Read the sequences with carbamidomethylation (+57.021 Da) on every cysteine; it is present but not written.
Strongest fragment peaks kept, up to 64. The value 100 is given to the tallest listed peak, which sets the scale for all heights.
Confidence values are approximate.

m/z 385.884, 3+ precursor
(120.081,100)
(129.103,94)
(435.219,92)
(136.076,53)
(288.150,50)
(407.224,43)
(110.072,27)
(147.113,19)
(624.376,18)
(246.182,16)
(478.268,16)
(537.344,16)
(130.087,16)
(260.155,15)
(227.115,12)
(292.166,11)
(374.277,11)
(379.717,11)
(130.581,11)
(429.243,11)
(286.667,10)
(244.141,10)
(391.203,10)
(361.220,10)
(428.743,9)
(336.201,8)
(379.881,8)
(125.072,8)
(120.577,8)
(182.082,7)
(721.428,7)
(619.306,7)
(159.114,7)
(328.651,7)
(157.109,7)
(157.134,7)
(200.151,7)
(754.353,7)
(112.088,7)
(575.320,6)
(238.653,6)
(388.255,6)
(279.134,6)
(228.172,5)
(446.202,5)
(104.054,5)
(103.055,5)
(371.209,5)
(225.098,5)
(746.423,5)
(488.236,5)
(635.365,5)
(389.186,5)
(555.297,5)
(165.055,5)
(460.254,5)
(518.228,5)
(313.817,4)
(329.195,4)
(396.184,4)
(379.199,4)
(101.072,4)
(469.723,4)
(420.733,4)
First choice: RMFPSYKVK (prob. 99%)
Modifications: none | Theoretical neutral mass: 1154.6270 Da | Cleavages seen: 7 of 8 | Neutral mass: 1154.630 Da
Peaks accounted for: 104.054: M immonium, 112.088: R-NH3 immonium, 120.081: F immonium, 129.103: y1-H2O, 130.087: y1-NH3, 136.076: Y immonium, 147.113: y1, 228.172: y2-H2O, 246.182: y2, 260.155: a2, 288.150: b2, 292.166: int. YK, 361.220: y6 2+, 374.277: y3, 379.199: int. SYK, 379.881: p-H2O 3+, 407.224: a3, 435.219: b3, 478.268: int. SYKV, 537.344: y4, 575.320: int. PSYKV, 619.306: b5, 624.376: y5, 721.428: y6

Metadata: The sample was obtained from Homo sapiens. Experimental condition: material: cells; extract: HLA class I bound peptides (immunoprecipitation); method: Q Exactive. For these spectra the fragmentation method was HCD.